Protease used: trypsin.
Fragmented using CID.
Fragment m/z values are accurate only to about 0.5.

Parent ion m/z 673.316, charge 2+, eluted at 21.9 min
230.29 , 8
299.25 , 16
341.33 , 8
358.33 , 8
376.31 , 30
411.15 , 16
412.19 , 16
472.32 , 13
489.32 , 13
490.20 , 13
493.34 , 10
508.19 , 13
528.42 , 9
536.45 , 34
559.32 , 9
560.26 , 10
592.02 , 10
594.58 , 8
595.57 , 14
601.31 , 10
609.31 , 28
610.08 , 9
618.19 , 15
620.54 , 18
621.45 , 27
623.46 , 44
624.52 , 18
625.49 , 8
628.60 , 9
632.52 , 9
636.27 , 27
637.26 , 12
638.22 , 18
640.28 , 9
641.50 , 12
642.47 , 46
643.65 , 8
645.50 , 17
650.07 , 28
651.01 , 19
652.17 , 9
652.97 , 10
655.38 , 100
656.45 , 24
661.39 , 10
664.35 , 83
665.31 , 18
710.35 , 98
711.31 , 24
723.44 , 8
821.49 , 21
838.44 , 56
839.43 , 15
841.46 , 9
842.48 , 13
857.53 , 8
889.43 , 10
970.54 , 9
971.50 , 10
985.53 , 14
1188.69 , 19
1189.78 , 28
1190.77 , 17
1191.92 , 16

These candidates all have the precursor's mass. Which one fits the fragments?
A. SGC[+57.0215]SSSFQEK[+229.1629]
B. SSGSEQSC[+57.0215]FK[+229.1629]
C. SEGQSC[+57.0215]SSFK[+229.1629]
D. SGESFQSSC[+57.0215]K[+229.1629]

(D)

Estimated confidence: very strong
Ion assignments: 358.33 -> y1-H2O; 376.31 -> y1; 493.34 -> y6^2; 508.19 -> b5; 536.45 -> y2; 601.31 -> y8^2; 618.19 -> b6-H2O; 623.46 -> y3; 624.52 -> y3 M+1; 636.27 -> b6; 637.26 -> b6 M+1; 664.35 -> precursor-H2O^2; 710.35 -> y4; 711.31 -> y4 M+1; 723.44 -> b7; 838.44 -> y5; 839.43 -> y5 M+1; 985.53 -> y6